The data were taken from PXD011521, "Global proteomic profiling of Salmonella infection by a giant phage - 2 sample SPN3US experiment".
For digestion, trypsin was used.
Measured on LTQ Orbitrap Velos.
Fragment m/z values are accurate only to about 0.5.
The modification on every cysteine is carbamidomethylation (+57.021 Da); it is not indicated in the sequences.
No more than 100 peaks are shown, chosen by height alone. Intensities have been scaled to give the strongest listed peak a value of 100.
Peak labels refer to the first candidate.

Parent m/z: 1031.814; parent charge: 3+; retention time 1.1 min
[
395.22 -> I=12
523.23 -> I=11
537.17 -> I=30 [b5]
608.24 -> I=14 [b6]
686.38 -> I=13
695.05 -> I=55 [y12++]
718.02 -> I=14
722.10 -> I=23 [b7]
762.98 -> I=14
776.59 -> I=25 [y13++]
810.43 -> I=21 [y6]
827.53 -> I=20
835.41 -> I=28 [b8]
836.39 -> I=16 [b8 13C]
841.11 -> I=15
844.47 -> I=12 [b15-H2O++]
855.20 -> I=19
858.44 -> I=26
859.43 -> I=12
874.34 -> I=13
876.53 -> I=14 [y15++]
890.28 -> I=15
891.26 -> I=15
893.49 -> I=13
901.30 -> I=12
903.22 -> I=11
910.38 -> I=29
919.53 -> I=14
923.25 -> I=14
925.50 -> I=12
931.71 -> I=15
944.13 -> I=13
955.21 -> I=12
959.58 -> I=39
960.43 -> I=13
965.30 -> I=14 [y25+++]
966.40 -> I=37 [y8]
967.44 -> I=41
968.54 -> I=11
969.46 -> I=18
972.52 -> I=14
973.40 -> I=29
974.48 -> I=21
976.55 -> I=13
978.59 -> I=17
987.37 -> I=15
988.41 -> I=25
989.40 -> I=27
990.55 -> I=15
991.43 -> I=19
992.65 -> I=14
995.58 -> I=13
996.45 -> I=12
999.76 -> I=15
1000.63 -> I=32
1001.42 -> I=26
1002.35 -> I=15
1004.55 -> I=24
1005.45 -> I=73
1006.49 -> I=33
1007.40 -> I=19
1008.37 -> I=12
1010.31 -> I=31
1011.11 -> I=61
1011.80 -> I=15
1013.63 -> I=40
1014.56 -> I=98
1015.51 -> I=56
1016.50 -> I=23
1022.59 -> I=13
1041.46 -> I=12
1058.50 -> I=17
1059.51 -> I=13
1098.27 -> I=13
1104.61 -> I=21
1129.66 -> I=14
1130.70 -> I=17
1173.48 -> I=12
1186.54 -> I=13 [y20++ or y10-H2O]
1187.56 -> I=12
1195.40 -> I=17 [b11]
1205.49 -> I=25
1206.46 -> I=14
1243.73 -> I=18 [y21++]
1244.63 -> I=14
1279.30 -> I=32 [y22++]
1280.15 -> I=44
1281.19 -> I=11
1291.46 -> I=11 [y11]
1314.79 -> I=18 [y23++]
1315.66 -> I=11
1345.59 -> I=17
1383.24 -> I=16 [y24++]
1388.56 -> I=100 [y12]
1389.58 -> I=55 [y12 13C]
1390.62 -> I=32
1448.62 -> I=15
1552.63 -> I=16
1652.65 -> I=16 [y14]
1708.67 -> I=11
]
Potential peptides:
1. AEQHAANLSCIM[Oxidation]VTYPSTHGVYEETIR | 0.99
Elemental formula: C132H205N37O45S2; Intensity explained: 26%; Bonds covered: 15 of 26; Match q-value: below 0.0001